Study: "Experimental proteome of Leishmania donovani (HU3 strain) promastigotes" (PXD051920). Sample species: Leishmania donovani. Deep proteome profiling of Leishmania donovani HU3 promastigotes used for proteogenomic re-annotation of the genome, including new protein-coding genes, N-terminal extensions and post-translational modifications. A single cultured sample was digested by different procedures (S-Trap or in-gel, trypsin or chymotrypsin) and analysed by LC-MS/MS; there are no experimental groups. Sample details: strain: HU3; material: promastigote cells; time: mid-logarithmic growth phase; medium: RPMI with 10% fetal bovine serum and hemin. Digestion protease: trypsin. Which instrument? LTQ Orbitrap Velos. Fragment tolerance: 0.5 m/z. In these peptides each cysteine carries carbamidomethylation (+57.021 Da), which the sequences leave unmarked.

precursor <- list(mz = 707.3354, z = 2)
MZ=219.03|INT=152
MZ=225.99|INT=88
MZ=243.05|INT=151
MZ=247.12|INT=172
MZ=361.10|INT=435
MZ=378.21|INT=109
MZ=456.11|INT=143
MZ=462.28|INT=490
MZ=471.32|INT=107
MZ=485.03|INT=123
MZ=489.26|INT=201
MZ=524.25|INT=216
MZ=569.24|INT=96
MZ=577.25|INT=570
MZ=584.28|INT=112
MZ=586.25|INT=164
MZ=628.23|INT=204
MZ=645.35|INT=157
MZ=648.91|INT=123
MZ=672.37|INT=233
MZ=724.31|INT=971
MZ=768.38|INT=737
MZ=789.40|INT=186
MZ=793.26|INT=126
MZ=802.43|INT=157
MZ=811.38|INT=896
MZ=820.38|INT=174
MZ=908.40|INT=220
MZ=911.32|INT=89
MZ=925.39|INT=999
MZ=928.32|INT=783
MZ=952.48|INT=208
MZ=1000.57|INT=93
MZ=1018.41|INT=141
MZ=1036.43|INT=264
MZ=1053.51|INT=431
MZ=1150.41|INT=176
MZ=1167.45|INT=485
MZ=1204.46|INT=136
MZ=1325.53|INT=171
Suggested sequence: VFNQNSFDTWR [99%]
Modified residues: none
Formula: C64H88N18O19
Calculated mass: 1412.6473 Da
Cleavages seen: 7 of 10
Precursor neutral mass: 1412.656 Da
Annotated peaks: 219.03 (a2), 247.12 (b2), 361.10 (y2 or b3), 462.28 (y3), 471.32 (b4-H2O), 489.26 (b4), 577.25 (y4), 584.28 (y9^2+), 586.25 (b5-NH3), 648.91 (y10-H2O^2+), 672.37 (b6-H2O), 724.31 (y5), 793.26 (y6-H2O), 811.38 (y6), 820.38 (b7-NH3), 908.40 (y7-NH3), 925.39 (y7), 952.48 (b8), 1036.43 (b9-NH3 or y8-NH3), 1053.51 (y8), 1150.41 (y9-NH3), 1167.45 (y9)